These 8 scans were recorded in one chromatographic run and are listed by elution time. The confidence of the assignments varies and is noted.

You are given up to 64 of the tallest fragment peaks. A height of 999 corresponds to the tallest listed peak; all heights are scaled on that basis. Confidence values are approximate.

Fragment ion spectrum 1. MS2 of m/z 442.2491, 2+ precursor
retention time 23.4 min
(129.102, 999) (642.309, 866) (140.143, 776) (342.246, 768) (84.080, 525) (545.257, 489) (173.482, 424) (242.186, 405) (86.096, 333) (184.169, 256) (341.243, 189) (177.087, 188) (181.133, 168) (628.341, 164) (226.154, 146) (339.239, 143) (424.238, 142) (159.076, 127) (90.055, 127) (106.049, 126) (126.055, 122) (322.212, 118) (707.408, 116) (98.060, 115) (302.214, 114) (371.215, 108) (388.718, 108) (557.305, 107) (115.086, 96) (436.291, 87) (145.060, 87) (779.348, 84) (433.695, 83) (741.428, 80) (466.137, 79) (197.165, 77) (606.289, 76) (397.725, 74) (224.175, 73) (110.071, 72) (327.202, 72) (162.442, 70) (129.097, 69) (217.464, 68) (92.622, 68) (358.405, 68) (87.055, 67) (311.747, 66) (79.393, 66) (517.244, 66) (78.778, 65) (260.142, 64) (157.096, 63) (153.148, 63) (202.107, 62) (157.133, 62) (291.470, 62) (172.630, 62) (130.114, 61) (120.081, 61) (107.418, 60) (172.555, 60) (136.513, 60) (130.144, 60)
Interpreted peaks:
90.055: y1 +A
177.087: y2 +S
545.257: y6
642.309: y7 +P
242.186: b2 +KL
339.239: b3 +P
436.291: b4 +P
707.408: b7 +PSS
397.725: b8++ +S
159.076: y2-H2O
224.175: b2-H2O
322.212: b3-NH3
388.718: b8-H2O++
84.080: imm. K-NH3
86.096: imm. L/I
Leading candidate: KLPPPSSSA
ID confidence: fairly high

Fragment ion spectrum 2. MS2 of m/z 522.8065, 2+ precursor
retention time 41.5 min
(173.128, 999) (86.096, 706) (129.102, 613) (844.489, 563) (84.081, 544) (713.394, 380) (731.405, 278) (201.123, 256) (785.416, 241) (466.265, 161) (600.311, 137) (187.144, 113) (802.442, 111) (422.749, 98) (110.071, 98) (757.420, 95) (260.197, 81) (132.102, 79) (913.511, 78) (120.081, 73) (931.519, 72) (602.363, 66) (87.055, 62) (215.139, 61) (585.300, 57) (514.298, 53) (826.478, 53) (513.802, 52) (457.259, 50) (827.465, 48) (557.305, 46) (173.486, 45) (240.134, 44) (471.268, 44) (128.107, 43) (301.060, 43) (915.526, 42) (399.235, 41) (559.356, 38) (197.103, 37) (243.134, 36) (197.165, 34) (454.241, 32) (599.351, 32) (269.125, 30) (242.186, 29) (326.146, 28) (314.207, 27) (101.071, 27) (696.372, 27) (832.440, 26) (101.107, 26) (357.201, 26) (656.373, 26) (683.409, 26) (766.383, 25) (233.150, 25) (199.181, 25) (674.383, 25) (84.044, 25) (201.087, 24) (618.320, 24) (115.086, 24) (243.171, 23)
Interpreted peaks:
132.102: y1 +L
260.197: y2 +K
602.363: y5 +RGE
731.405: y6 +E
844.489: y7 +L
422.749: y7++
201.123: b2 +SL
314.207: b3 +L
599.351: b5 +ER
656.373: b6 +G
785.416: b7 +E
913.511: b8 +K
457.259: b8++
242.186: y2-H2O
243.171: y2-NH3
713.394: y6-H2O
357.201: y6-H2O++
826.478: y7-H2O
827.465: y7-NH3
173.128: a2
757.420: a7
513.802: p-H2O++
514.298: p-NH3++
215.139: LE-CO internal
243.134: LE internal
399.235: LER internal
471.268: RGEK internal
84.044: imm. E-H2O
84.081: imm. K-NH3
86.096: imm. L/I
101.107: imm. K
Leading candidate: SLLERGEKL
ID confidence: fairly high

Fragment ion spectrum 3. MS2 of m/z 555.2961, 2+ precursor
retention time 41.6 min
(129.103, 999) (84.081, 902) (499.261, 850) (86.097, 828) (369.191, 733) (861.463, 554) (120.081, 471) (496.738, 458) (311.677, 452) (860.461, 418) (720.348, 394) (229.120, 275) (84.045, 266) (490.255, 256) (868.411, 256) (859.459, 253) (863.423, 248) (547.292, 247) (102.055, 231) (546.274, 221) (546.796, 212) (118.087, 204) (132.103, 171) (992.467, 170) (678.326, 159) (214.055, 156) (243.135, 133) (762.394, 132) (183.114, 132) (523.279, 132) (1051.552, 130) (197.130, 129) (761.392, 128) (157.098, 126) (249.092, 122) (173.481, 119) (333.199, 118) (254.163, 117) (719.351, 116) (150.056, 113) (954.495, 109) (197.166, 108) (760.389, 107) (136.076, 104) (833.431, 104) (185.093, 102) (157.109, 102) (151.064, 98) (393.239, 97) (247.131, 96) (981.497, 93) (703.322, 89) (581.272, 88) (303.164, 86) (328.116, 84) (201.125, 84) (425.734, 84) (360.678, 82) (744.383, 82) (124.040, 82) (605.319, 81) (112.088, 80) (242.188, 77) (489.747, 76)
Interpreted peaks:
132.103: y1 +L
247.131: y2 +D
868.411: y8
981.497: y9 +L
242.188: b2 +KL
489.747: b9++
229.120: y2-H2O
84.081: imm. K-NH3
86.097: imm. L/I
120.081: imm. F
Leading candidate: KLFGSKDSDL
ID confidence: medium

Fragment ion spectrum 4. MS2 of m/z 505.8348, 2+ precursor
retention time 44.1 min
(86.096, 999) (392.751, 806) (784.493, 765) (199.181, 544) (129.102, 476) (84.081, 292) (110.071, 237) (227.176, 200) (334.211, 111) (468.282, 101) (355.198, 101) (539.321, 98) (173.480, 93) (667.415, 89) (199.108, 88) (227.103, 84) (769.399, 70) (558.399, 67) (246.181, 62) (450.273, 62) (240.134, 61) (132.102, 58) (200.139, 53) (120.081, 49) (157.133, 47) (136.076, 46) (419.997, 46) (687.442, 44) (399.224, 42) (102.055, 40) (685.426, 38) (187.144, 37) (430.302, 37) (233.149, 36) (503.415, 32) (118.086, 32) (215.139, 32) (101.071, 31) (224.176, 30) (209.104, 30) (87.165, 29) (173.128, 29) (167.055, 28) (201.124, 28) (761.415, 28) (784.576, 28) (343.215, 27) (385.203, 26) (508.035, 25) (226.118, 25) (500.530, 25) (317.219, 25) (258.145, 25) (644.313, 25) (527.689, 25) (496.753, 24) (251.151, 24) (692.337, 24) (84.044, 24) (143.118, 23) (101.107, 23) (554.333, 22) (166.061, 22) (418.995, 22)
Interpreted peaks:
118.086: y1 +V
246.181: y2 +K
317.219: y3 +A
430.302: y4 +L
558.399: y5 +K
687.442: y6 +E
784.493: y7 +P
392.751: y7++
227.176: b2 +LI
199.181: a2
199.108: PE-CO internal
200.139: AK internal
227.103: PE internal
240.134: EK-H2O internal
258.145: EK internal
355.198: PEK internal
468.282: IPEK internal
539.321: PEKLA internal
667.415: PEKLAK internal
84.044: imm. E-H2O
84.081: imm. K-NH3
86.096: imm. L/I
101.107: imm. K
102.055: imm. E
Leading candidate: LIPEKLAKV
ID confidence: high

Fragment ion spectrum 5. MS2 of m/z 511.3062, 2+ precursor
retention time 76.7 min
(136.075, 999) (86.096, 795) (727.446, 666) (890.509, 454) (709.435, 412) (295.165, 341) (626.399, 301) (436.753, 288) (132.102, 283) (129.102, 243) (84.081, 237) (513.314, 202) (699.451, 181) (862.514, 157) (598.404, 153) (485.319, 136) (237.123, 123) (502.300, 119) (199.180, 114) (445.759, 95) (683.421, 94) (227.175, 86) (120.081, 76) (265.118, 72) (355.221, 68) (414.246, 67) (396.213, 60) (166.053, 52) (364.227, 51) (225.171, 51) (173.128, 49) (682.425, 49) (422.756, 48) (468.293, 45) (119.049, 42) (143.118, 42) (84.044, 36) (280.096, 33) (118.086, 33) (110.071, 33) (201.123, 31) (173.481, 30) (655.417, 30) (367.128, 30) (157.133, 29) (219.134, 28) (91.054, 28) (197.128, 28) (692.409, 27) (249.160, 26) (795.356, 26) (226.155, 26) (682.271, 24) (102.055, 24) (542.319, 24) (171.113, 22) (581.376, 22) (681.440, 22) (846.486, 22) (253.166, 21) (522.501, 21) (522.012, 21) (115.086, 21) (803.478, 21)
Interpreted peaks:
132.102: y1 +I
295.165: y2 +Y
396.213: y3 +T
414.246: b4
513.314: b5 +V
626.399: b6 +L
727.446: b7 +T
364.227: b7++
890.509: b8 +Y
445.759: b8++
253.166: b2-NH3
709.435: b7-H2O
355.221: b7-H2O++
436.753: b8-H2O++
485.319: a5
598.404: a6
699.451: a7
862.514: a8
502.300: p-H2O++
143.118: IG-CO internal
171.113: IG internal
237.123: TY-CO internal
265.118: TY internal
86.096: imm. L/I
136.075: imm. Y
Leading candidate: RIGSVLTYI
ID confidence: fairly high

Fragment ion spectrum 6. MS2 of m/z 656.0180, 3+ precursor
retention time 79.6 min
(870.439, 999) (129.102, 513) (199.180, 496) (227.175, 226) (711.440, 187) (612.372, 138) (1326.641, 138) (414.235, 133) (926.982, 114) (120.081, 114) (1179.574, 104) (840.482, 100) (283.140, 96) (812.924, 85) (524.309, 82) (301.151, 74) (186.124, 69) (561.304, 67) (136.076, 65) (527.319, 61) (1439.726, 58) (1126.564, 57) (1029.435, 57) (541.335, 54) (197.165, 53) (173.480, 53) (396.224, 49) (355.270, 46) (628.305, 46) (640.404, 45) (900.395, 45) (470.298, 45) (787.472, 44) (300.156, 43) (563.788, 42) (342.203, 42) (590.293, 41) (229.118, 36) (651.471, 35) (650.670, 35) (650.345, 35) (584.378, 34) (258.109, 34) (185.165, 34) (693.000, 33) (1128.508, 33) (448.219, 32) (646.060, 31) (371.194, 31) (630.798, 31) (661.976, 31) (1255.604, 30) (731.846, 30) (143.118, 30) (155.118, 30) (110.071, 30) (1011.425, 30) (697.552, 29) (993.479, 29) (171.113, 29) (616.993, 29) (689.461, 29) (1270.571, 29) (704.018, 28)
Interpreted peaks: no ion series assigned
Leading candidate: no confident match

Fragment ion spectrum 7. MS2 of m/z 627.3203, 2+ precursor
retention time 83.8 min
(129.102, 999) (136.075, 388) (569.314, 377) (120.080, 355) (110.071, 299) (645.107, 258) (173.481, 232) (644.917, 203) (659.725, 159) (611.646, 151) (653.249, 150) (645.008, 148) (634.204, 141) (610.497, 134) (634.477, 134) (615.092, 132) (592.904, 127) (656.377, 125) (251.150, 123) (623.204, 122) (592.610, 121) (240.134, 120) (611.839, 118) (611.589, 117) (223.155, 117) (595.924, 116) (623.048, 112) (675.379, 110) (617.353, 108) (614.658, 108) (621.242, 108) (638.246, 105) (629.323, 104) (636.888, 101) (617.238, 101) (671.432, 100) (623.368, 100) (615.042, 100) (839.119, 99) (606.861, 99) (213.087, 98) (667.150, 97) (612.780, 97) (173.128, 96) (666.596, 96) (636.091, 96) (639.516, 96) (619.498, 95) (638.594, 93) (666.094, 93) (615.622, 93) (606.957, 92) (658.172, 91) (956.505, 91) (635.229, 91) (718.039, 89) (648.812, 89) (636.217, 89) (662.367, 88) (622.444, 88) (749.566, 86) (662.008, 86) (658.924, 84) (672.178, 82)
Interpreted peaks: no ion series assigned
Leading candidate: no peptide assigned

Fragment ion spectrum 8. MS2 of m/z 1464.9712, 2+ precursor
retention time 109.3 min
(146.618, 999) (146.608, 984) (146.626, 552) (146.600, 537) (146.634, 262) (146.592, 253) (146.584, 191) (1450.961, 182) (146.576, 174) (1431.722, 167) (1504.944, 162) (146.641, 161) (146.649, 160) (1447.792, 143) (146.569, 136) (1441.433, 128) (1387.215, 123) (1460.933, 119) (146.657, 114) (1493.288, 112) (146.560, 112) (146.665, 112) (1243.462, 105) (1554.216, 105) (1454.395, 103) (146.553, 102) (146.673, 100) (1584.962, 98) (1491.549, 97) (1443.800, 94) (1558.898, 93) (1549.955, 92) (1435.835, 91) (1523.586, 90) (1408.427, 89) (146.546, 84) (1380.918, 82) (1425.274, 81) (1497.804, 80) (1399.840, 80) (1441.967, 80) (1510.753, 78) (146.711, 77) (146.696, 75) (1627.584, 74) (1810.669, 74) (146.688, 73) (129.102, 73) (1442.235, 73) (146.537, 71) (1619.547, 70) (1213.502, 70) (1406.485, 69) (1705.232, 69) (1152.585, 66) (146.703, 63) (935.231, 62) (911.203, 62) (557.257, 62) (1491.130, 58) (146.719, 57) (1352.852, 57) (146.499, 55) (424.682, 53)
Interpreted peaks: no ion series assigned
Leading candidate: unknown

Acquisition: Derived from Homo sapiens. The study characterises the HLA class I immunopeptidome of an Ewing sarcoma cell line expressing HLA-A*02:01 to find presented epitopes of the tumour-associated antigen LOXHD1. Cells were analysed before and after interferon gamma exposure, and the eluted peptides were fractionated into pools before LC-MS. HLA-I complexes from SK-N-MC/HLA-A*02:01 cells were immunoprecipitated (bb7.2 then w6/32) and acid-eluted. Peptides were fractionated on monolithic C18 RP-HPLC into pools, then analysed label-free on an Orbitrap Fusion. The sample: run type: fraction series; strain: SK-N-MC expressing HLA-A*02:01; material: cells; health: Ewing sarcoma; treatment: interferon gamma; dose: 100 IU/mL; time: 24 h; extract: HLA class I peptides (bb7.2 immunoprecipitation); fraction: 8. No protease was used to prepare these peptides. Mass spectrometer: Orbitrap Fusion. Fragmentation method: HCD.